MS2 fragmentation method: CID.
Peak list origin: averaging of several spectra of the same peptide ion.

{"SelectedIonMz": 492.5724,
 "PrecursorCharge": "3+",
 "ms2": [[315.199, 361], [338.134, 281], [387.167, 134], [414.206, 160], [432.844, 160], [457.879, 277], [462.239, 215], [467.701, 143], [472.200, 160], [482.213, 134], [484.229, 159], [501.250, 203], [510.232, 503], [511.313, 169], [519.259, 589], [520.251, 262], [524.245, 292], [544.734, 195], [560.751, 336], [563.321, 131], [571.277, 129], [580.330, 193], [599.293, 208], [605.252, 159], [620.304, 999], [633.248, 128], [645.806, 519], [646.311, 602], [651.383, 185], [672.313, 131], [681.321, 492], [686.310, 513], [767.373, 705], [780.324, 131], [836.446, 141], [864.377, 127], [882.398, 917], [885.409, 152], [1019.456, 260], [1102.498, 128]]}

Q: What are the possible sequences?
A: NAGITHDFTGTWR
Certainty: very high

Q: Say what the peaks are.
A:
462.239 y3
501.250 y4-H2O
510.232 y8^2
519.259 y4
560.751 y9^2
620.304 y5
645.806 y11^2
646.311 y11^2 isotope
672.313 y12-H2O^2
681.321 y12^2
767.373 y6
882.398 y7
1019.456 y8
1102.498 y9-H2O

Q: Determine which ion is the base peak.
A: m/z 620.304, ion y5, the last 5 residues (TGTWR), charge 1+.

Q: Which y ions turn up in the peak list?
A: y3, y4, y5, y6, y7, y8, y9, y11 and y12.

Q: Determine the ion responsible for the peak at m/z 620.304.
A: For m/z 620.304, the assignment is y5: the last 5 residues (TGTWR), charge 1+.